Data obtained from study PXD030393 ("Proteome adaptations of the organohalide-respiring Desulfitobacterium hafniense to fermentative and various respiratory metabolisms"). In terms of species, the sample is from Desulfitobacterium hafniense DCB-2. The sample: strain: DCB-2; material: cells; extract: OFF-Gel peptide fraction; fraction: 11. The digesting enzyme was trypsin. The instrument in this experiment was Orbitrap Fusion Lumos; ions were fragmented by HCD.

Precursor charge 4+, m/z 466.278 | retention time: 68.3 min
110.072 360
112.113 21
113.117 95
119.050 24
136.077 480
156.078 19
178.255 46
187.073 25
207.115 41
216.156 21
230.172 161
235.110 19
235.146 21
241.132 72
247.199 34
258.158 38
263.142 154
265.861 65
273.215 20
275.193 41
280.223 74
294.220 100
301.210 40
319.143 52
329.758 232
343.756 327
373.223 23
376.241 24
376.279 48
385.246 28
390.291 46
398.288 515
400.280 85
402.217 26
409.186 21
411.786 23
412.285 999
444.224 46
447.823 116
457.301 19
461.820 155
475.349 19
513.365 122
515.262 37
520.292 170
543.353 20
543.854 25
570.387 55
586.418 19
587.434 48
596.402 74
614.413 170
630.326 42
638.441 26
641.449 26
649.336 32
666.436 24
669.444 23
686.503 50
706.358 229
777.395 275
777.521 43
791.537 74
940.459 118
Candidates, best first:
- (tmt)-K(tmt)VHVYAGETRPF - firm
Modified residues: a TMT 6/10/11-plex tag on the N-terminus and a TMT 6/10/11-plex tag on K1; Chemical formula: C81[13C]8H138N20[15N]2O21; Backbone bonds with an ion: 9 of 11; Source protein: Methylthioribose-1-phosphate isomerase (mtnA, B8FRM1); Taxon: Desulfitobacterium hafniense; Precursor neutral mass: 1861.083 Da; Termini: one end was not made by the enzyme; Residues the ladder does not order: T9-R10, P11-F12
Peak identities: 412.29 is b3(2+), 136.08 is imm Y, 110.07 is imm H, 343.76 is b2(2+), 777.40 is y7, 706.36 is y6, 520.29 is y4, 230.17 is cleaved tag, 461.82 is b4(2+), 263.14 is y2, 940.46 is y8, 294.22 is b1(2+), 686.50 is b2, 587.43 is b1, 444.22 is internal GETR, 207.12 is internal YA-28, 275.19 is b3(3+), 258.16 is internal TR, 649.34 is y5, 402.22 is y3-17, 187.07 is internal GE, 543.85 is b5(2+) iso1, 543.35 is b5(2+), 235.11 is internal YA